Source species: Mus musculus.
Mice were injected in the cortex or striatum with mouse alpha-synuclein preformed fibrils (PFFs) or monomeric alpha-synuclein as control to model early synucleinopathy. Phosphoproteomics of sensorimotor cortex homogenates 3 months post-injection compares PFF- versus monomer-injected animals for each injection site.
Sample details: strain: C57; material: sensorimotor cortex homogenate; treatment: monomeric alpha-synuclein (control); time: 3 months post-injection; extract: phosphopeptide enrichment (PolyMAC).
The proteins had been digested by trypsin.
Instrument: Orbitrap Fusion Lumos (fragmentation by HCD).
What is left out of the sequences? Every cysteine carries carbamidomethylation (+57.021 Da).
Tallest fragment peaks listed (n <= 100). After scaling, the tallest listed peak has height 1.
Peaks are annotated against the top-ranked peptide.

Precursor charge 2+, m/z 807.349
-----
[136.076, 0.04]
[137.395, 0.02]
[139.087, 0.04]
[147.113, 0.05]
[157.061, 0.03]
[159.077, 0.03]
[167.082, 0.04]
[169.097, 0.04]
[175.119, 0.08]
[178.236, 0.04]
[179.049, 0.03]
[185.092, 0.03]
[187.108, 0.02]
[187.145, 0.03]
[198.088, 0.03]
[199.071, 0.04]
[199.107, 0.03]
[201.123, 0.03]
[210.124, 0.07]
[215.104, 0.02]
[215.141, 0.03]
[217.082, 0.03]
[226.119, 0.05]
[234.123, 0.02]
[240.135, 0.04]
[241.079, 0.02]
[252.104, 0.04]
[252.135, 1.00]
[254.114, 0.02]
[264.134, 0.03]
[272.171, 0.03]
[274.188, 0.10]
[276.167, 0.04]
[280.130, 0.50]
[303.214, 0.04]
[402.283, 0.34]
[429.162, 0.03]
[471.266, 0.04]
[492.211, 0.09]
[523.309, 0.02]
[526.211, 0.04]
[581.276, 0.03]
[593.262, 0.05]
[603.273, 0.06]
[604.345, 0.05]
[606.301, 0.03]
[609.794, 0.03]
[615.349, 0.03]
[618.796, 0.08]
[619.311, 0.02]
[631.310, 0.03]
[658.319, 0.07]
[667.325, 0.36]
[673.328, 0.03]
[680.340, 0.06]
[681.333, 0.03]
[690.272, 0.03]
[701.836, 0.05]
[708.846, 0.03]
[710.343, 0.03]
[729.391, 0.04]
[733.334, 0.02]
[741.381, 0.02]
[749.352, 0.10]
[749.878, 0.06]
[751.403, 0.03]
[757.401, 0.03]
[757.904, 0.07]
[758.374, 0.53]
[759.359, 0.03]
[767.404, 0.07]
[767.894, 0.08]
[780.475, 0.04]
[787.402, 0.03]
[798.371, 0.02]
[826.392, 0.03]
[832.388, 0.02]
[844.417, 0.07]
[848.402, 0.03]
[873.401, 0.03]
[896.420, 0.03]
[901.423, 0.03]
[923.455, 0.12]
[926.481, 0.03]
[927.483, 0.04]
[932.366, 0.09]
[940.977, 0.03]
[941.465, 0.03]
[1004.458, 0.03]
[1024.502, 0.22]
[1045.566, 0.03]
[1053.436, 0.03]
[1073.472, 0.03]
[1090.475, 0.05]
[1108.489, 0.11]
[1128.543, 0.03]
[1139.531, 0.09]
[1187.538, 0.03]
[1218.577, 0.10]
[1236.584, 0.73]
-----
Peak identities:
147.113,y1
280.130,b3-H3PO4
303.214,y2
402.283,y3
429.162,internal PDTD
492.211,b5-H3PO4
526.211,internal PPDTD
593.262,b6-H3PO4
604.345,y5
609.794,y11-H2O²⁺
618.796,y11²⁺
658.319,y12-H2O²⁺
667.325,y12²⁺
701.836,y13-H3PO4²⁺
751.403,y6
923.455,y8
1024.502,y9
1139.531,y10
1218.577,y11-H2O
1236.584,y11
Candidate sequences:
1. [Acetyl]-AS[Phospho]PPDTDGFSDVRK (almost certain, 99%)
Modified residues: acetylation on the N-terminus and phosphorylation on S2 | Formula: C65H101N18O28P | Order taken from the database: A1-S2, D7-G8, S10-D11